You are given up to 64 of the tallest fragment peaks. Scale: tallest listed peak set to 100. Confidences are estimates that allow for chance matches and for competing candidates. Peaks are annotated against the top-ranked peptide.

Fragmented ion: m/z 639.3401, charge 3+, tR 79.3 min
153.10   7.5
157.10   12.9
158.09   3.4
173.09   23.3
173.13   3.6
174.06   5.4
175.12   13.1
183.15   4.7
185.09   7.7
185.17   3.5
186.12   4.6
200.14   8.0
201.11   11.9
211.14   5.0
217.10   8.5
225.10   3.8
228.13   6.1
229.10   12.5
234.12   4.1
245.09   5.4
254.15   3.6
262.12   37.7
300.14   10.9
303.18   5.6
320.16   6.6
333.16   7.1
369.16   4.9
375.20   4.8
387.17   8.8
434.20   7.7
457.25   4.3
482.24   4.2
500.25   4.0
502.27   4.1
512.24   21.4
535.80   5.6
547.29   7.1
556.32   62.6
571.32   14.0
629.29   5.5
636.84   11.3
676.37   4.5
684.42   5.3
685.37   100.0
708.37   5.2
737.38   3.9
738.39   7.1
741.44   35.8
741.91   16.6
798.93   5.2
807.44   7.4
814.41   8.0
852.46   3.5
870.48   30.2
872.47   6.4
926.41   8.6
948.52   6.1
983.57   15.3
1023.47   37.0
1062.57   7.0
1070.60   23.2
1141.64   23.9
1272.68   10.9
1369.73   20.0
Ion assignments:
mz,ion
685.37,y14(2+)
556.32,y6
262.12,FN internal
741.44,y8
870.48,y9
1141.64,y12
173.09,b2
1070.60,y11
1369.73,y14
741.91,y15(2+)
983.57,y10
571.32,y12(2+)
175.12,y1
157.10,GV internal
229.10,PM internal
201.11,PM-28 internal
636.84,y13(2+)
1272.68,y13
300.14,PMA internal
387.17,PMAS internal
200.14,NL-28 internal
434.20,b4
333.16,AFN internal
547.29,b5
320.16,b3
872.47,y17(2+)
228.13,NL internal
535.80,y11(2+)
303.18,y3
684.42,y7
798.93,y16(2+)
211.14,LP internal
375.20,FNL internal
183.15,LP-28 internal
186.12,GK internal
676.37,y14-18(2+)
234.12,FN-28 internal
500.25,PMASL internal
254.15,PGV internal
158.09,y1-17
Sequence: TAFNLPMASLEGKPGVAGR, almost certain
Molecular formula: C84H138N24O25S
Calculated monoisotopic mass: 1914.9986 Da
Bonds covered: 14 of 18
Protein match: Cytochrome c biogenesis protein CCS1, chloroplastic (CCS1, Q8GTZ9)
Location: 434-452
Measured neutral mass: 1914.998 Da
Order taken from the database: T1-A2, P14-V16, A17-G18

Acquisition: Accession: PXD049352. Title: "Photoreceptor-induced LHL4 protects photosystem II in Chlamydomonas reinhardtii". Sample species: Chlamydomonas reinhardtii. Proteolysis was carried out with trypsin. The instrument in this experiment was Orbitrap Exploris 480.